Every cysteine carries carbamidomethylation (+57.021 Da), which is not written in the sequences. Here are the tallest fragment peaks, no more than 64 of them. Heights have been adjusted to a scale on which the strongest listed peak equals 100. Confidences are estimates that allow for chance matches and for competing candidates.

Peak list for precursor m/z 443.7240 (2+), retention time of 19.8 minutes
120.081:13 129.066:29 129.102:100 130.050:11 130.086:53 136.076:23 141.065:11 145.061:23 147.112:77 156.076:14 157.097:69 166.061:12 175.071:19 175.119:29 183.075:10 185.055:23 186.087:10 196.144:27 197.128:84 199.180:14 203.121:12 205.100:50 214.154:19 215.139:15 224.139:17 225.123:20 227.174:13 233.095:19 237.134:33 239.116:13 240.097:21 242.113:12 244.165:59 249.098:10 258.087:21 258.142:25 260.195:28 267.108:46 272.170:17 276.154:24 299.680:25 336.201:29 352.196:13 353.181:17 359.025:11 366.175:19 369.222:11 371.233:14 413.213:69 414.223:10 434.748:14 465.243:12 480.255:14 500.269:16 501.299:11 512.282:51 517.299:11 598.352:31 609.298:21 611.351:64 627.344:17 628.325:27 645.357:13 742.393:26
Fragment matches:
ion	m/z
y1+	147.112
y2+	276.154
y3+	413.213
y4+	512.282
y5+	611.351
y6+	742.393
b1+	145.061
y1-H2O+	129.102
y1-NH3+	130.086
y2-H2O+	258.142
b2-H2O+	258.087
internal VVH	336.201
internal VHE	366.175
internal VVHE	465.243
Proposed peptide: [Carbamyl]-TMVVHEK - 0.90
Mods: carbamylation on the N-terminus | Chemical formula: C37H63N11O12S | Error: -4.9 ppm | Intensity explained: 35% | Bond coverage: 6 of 6 | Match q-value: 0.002 | Source protein: Superoxide dismutase [Cu-Zn] (Sod1, P08228) | Position in protein: 117-123 | Observed mass: 885.433 Da

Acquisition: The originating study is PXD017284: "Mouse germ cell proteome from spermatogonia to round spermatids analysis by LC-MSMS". Organism of origin: Mus musculus. The sample: material: male germ cells; fraction: fraction 1. Proteolytic enzyme: trypsin. The instrument in this experiment was Q Exactive HF; ions were fragmented by HCD.